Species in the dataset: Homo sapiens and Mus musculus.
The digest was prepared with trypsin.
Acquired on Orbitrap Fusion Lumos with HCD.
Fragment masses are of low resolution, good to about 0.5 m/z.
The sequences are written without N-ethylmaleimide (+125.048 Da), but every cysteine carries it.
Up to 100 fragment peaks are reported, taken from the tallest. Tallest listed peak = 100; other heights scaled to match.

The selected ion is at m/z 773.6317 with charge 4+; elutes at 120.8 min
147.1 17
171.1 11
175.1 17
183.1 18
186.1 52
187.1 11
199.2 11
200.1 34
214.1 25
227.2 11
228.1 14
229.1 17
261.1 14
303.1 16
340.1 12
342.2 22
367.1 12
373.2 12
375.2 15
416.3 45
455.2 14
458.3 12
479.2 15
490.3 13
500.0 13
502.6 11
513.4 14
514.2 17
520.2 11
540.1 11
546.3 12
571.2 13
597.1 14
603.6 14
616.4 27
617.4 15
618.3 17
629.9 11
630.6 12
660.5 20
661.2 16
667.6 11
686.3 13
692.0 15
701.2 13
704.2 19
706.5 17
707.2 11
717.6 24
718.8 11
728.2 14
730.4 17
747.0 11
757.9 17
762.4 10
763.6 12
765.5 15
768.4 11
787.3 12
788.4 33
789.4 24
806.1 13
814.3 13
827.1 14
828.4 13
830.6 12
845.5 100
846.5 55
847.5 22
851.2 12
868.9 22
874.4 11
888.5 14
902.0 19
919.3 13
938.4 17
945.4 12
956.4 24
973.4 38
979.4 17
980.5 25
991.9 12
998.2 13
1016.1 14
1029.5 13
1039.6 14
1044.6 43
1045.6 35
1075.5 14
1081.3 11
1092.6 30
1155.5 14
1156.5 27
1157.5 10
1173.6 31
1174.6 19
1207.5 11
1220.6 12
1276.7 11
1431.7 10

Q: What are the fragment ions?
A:
175.1 y1
186.1 a2
214.1 b2
303.1 y2
416.3 y3
616.4 y5
686.3 b6-H2O
704.2 b6
788.4 y7
845.5 y8
846.5 y8 13C
973.4 y9
979.4 b8
1044.6 y10
1045.6 y10 13C
1075.5 b9-NH3
1092.6 b9
1155.5 y11-H2O
1173.6 y11
1174.6 y11 13C

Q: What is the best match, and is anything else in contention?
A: {"NVEDM(+15.99)VQFINNILDGTVEAQGGDSILQR": 0.99}